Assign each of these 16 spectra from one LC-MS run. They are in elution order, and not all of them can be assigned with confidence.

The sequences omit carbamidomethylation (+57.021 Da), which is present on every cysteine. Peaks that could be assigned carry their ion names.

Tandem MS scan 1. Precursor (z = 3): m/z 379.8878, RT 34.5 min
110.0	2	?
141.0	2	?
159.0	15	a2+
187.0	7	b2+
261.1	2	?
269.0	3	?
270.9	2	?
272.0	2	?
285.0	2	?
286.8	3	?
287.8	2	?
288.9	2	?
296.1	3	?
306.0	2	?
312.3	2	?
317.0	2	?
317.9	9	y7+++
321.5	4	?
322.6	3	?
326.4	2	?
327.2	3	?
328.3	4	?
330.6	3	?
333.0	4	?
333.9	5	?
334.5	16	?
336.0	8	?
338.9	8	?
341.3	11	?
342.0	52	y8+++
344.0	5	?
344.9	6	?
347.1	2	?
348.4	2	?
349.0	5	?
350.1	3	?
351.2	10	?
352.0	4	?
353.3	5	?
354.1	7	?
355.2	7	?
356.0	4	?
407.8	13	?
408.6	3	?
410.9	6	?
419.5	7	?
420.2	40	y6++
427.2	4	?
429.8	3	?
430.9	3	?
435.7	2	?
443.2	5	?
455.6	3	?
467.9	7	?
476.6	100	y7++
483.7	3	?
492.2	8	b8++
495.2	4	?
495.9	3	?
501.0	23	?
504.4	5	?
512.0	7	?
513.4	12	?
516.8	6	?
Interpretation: DAIERLKRH [confident, 98%]
Share of listed intensity explained: 45% | Species: Schizosaccharomyces pombe | Residues the ladder does not order: E4-R8

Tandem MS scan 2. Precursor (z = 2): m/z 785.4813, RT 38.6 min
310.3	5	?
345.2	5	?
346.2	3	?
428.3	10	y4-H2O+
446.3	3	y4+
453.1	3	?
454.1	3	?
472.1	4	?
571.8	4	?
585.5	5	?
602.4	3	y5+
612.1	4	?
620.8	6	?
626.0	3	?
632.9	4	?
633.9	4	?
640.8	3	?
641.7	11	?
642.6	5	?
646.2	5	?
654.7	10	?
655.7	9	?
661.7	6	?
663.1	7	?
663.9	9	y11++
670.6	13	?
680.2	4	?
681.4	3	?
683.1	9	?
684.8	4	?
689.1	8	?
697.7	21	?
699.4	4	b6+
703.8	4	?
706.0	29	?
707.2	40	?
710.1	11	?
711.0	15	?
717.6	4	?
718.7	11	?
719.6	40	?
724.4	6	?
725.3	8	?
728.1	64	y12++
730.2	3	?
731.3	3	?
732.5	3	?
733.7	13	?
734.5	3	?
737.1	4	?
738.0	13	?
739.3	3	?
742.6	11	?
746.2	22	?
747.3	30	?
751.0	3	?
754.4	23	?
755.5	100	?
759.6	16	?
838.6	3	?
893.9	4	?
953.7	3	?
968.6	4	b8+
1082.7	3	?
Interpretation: DEKVKVLRRTRLG [confident, 99%]
Share of listed intensity explained: 14% | Species: Schizosaccharomyces pombe | Residues the ladder does not order: K3-V6, L7-R8, T10-G13

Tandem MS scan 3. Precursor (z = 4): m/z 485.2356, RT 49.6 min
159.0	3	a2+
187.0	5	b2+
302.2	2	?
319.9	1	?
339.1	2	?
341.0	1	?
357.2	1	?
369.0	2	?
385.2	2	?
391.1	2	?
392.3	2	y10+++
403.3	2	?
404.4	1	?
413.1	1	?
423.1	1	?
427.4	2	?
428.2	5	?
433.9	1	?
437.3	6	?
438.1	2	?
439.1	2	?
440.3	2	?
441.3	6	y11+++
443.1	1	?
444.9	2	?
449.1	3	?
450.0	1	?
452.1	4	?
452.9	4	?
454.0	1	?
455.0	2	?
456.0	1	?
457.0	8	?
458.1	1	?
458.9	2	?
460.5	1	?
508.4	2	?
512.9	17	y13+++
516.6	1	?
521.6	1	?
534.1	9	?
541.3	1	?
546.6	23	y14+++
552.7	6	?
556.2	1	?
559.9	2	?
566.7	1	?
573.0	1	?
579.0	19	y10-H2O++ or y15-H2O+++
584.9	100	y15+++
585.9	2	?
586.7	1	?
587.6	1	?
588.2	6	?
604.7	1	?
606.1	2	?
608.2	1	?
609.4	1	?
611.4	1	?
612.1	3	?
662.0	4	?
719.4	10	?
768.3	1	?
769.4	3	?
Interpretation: DADTVDFAAQHEHLRRG [probable, 95%]
Share of listed intensity explained: 56% | Species: Schizosaccharomyces pombe | Residues the ladder does not order: D1-A2, V5-D6, A8-G17

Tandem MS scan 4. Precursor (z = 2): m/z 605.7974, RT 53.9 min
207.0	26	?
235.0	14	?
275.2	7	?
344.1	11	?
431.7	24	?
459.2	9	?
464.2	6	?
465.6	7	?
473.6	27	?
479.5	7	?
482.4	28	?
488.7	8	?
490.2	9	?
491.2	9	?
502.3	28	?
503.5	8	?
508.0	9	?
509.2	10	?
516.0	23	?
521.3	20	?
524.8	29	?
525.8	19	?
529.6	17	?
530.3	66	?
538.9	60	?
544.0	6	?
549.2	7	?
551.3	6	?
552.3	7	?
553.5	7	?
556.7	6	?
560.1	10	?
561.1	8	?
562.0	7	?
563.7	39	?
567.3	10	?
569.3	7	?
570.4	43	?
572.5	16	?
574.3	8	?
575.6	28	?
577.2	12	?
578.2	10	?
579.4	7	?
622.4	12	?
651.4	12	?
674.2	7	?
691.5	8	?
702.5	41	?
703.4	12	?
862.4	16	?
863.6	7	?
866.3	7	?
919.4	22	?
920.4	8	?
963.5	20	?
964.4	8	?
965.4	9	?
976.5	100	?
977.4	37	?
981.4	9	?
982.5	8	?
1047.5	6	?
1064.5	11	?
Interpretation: unidentified

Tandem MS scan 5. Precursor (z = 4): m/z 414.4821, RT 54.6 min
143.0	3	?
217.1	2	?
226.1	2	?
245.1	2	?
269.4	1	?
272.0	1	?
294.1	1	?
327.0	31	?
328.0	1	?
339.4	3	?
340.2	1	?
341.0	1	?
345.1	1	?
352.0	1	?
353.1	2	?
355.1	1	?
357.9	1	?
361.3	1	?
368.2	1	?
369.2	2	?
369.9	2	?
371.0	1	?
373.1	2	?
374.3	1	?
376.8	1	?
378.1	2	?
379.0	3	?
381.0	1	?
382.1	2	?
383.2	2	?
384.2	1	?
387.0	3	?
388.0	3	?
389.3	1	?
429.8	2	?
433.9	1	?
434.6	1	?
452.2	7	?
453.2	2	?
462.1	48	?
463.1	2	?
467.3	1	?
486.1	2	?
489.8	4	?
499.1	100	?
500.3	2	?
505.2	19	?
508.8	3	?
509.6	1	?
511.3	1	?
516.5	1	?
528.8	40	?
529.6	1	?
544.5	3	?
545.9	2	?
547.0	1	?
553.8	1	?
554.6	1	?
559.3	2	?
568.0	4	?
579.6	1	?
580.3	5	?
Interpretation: no confident match

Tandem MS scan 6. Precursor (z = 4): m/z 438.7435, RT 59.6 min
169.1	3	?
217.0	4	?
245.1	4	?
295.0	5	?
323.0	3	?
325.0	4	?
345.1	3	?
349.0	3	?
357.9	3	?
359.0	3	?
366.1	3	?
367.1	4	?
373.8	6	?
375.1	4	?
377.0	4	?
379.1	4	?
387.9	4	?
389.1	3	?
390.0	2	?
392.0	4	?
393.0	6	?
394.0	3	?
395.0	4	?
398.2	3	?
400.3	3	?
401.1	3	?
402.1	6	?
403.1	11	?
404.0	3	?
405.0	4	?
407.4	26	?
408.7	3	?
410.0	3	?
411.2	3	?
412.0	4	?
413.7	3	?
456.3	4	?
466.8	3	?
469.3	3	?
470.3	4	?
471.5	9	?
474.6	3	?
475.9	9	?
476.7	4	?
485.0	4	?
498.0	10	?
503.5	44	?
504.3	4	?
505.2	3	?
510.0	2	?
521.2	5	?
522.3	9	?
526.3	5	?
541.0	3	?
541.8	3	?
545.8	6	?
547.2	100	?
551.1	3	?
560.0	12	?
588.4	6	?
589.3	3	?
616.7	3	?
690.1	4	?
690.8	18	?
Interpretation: no peptide assigned

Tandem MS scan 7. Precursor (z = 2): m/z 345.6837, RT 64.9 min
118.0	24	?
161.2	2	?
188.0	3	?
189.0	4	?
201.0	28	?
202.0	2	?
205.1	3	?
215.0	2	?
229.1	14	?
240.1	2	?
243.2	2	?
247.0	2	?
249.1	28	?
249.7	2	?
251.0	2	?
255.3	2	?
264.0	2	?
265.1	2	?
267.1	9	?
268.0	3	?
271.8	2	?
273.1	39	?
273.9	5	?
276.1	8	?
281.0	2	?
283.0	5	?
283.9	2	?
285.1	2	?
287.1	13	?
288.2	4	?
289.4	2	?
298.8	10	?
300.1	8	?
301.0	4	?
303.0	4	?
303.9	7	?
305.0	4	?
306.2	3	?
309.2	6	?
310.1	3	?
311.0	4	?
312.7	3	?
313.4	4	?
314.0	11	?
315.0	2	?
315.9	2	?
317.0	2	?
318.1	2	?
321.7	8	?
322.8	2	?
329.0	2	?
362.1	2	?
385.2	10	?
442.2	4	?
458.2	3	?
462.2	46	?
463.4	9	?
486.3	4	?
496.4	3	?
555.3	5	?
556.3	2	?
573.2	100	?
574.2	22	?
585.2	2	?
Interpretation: none found

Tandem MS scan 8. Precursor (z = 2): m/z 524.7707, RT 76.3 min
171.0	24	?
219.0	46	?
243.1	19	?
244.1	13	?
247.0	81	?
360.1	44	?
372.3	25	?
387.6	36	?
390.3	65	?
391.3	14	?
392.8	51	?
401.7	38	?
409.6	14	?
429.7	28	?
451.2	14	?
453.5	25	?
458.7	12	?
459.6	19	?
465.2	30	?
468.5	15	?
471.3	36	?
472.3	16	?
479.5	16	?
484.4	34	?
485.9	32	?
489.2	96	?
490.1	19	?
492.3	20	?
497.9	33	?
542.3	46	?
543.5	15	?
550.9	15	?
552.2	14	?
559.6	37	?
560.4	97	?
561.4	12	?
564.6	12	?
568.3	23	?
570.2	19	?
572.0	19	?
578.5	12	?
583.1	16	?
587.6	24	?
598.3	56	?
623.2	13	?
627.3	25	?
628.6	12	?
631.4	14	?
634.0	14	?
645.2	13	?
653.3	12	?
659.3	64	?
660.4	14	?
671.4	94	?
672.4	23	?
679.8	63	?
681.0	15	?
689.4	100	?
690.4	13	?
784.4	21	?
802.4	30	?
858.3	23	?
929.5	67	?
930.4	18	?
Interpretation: not identified

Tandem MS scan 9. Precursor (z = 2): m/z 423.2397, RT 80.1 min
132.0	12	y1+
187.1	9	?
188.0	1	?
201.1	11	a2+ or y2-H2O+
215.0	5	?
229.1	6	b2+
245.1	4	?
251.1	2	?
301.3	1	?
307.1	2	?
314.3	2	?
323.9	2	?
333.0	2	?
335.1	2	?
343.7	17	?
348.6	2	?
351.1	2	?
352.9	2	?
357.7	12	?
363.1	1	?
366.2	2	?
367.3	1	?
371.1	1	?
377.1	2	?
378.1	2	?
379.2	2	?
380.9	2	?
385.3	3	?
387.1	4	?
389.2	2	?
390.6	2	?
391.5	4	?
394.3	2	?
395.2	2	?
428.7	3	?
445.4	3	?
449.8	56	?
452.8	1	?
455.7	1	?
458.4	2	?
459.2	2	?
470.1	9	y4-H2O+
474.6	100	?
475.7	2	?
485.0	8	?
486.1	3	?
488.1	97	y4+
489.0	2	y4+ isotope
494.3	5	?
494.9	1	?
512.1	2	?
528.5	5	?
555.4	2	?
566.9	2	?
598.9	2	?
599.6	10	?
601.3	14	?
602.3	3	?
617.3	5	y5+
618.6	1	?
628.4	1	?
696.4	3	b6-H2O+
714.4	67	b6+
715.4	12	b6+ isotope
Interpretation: DLEIRSL [likely, 80%]; or something else [unlikely, 20%]

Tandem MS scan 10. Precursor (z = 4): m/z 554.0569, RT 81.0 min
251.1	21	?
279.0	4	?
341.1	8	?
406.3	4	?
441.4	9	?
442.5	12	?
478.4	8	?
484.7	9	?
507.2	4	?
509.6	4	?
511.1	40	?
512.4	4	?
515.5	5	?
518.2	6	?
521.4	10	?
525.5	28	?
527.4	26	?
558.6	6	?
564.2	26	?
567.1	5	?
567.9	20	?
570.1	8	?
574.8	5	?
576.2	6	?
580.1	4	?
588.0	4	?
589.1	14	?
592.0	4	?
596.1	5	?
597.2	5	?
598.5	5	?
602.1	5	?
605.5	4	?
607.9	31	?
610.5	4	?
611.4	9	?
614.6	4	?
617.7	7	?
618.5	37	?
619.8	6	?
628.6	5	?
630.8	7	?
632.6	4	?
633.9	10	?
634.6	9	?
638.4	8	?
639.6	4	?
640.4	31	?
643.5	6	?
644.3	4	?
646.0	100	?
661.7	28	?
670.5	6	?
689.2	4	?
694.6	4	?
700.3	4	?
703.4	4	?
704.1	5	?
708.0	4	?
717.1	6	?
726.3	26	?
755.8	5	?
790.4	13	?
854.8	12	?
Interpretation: unknown

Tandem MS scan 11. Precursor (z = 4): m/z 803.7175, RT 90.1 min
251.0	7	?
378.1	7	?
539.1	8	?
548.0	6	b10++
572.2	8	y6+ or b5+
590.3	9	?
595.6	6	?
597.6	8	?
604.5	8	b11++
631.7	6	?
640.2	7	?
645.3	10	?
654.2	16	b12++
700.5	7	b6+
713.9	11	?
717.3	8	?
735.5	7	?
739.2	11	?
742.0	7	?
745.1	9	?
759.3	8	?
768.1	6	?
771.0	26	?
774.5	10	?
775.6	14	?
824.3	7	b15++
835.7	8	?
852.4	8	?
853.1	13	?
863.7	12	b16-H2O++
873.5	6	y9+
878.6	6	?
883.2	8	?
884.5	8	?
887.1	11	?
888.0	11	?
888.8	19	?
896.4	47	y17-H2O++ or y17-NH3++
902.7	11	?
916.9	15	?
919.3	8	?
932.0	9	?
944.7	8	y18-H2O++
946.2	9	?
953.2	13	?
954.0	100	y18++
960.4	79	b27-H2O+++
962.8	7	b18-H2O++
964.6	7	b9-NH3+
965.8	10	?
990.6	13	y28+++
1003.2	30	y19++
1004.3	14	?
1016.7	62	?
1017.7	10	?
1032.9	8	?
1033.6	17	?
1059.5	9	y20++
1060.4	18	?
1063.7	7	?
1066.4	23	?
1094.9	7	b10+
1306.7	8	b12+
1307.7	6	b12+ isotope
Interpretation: DQTKVKPLAIIVPNEPVVRKLATEQAGLSP [probable, 90%]
Share of listed intensity explained: 43% | Species: Schizosaccharomyces pombe | Residues the ladder does not order: D1-Q2, T3-K6, P7-I10, P13-E15, P16-L21, A22-P30

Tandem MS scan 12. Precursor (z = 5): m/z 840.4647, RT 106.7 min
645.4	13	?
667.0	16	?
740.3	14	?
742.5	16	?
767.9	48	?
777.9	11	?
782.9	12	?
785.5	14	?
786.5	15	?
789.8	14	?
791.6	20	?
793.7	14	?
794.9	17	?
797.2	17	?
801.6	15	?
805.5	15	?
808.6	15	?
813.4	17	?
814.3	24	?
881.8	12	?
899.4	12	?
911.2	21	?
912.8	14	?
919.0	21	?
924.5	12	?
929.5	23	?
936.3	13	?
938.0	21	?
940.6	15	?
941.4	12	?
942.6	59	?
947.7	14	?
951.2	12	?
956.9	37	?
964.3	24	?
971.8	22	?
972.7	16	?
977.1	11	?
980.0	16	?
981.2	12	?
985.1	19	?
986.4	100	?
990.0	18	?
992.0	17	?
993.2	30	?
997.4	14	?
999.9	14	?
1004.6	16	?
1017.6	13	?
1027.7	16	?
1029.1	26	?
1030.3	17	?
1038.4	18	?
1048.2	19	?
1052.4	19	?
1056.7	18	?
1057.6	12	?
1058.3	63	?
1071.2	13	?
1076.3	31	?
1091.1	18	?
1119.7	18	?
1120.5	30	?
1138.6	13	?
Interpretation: no peptide assigned

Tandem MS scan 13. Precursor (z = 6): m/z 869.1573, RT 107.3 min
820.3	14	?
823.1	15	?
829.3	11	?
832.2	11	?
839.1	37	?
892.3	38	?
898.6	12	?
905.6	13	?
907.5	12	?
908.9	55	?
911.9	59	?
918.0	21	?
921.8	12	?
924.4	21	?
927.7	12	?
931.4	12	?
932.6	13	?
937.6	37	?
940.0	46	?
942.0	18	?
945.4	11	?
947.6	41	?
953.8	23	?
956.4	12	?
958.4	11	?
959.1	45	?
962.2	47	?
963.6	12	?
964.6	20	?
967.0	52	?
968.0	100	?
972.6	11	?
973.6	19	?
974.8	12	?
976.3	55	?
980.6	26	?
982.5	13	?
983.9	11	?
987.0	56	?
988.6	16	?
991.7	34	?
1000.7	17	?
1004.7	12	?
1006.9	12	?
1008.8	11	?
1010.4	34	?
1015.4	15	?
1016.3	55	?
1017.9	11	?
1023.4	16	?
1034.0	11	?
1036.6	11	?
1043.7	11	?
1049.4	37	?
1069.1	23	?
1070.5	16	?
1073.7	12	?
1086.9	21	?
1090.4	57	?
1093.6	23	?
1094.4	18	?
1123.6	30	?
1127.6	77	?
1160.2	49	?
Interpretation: none found

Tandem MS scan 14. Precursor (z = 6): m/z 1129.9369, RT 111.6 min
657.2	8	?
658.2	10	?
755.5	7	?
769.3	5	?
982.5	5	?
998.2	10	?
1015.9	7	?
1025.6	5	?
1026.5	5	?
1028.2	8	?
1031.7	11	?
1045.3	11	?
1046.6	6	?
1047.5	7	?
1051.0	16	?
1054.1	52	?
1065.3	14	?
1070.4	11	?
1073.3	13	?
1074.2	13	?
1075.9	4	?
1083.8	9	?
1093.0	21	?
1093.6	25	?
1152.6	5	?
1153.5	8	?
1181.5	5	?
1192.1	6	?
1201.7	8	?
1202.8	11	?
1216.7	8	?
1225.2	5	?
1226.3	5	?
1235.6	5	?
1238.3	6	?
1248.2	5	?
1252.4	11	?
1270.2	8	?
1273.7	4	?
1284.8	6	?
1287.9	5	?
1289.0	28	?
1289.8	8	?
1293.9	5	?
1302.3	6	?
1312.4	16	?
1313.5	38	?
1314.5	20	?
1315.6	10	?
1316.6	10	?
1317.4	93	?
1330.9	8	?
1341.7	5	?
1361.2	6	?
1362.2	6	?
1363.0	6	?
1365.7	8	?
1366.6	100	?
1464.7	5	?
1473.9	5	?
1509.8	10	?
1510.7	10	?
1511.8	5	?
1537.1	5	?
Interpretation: no peptide assigned

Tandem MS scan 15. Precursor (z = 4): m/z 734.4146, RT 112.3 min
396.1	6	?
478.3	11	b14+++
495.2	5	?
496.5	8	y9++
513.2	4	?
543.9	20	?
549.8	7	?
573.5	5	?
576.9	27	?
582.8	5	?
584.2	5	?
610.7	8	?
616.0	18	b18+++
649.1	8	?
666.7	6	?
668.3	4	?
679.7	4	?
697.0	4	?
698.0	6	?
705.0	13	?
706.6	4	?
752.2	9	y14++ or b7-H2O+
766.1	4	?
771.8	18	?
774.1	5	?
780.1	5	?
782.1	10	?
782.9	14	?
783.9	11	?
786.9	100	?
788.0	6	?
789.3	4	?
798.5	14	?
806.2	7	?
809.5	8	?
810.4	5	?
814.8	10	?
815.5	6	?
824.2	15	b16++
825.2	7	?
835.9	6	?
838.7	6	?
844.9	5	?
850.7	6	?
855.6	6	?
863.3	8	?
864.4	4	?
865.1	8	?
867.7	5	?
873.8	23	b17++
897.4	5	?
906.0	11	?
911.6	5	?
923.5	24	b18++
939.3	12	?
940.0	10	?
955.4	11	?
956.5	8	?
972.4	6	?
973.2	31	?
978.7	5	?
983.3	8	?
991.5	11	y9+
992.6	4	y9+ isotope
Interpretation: DDKGLKLPPAIALVQSVVVPCGITNKTT [probable, 85%]; or something else [unlikely, 15%]
Share of listed intensity explained: 19% | Species: Schizosaccharomyces pombe | Residues the ladder does not order: D1-V14, Q15-S16, P20-T28

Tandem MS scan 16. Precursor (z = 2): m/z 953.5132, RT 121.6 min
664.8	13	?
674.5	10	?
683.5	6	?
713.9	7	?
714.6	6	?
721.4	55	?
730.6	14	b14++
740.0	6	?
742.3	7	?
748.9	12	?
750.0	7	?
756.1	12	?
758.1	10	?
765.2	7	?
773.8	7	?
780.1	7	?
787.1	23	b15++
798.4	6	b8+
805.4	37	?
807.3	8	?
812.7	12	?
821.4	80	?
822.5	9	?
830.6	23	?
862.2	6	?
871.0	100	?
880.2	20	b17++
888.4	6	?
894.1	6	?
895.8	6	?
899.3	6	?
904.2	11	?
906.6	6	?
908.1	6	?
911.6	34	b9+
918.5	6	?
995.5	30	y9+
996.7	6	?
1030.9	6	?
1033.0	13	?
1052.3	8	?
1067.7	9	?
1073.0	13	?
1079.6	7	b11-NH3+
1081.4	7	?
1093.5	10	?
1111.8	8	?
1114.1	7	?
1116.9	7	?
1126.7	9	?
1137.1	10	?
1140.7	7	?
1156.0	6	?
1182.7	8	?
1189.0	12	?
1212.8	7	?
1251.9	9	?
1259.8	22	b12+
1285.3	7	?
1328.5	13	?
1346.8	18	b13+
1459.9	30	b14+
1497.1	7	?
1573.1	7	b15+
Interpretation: DNAIIEAALGKYSILSVE [probable, 90%]
Share of listed intensity explained: 24% | Species: Schizosaccharomyces pombe | Residues the ladder does not order: D1-A8, G10-Y12, S16-V17

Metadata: This one is from Schizosaccharomyces pombe OY26. The sample: strain: oy26; material: whole cell lysate; extract: in-gel digest with AspN. The digesting enzyme was Asp-N. Run on LTQ Orbitrap Elite, fragmented with CID. Fragment masses are of low resolution, good to about 0.5 m/z.